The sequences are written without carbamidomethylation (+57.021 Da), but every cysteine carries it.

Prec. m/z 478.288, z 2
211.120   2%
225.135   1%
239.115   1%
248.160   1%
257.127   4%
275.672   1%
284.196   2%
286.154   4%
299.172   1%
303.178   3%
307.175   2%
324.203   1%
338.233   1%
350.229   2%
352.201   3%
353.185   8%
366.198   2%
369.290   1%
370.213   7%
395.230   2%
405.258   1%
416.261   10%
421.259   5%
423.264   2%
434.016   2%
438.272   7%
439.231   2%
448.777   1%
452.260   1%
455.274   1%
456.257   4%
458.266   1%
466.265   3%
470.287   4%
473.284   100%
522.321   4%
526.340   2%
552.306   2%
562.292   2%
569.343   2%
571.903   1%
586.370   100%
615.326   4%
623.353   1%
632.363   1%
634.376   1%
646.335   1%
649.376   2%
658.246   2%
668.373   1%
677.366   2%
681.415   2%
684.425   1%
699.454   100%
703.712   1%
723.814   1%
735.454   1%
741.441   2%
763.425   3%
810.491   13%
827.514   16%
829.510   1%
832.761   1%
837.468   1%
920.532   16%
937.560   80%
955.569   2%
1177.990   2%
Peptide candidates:
#1 QQLIGLQR 99%
Theoretical neutral mass: 954.5611 Da
Share of listed intensity explained: 68%
Bond coverage: 6 of 7
Residues the ladder does not order: Q7-R8
Peaks accounted for:
586.370  y5
699.454  y6
473.284  y4
827.514  y7
810.491  y7-NH3
416.261  y3
353.185  b3-NH3
370.213  b3
456.257  y4-NH3
257.127  b2
286.154  y2-NH3
303.178  y2
352.201  b3-H2O
466.265  b4-NH3
955.569  parent
569.343  y5-NH3
284.196  internal-LIG
350.229  y6++
455.274  y4-H2O
239.115  b2-H2O
299.172  internal-GLQ

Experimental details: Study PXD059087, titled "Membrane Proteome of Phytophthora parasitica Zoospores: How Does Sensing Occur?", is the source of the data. The sample is from Phytophthora nicotianae. Conditions of this sample: material: zoospore flagella membrane fraction; time: zoospore stage; medium: V8 liquid medium, then 2% water agar for 7 days, zoospores released in water; extract: membrane-enriched (Mem-PER), SDS-PAGE gel band in-gel tryptic digest. The proteins underwent trypsin digestion. MS/MS acquired on timsTOF Pro.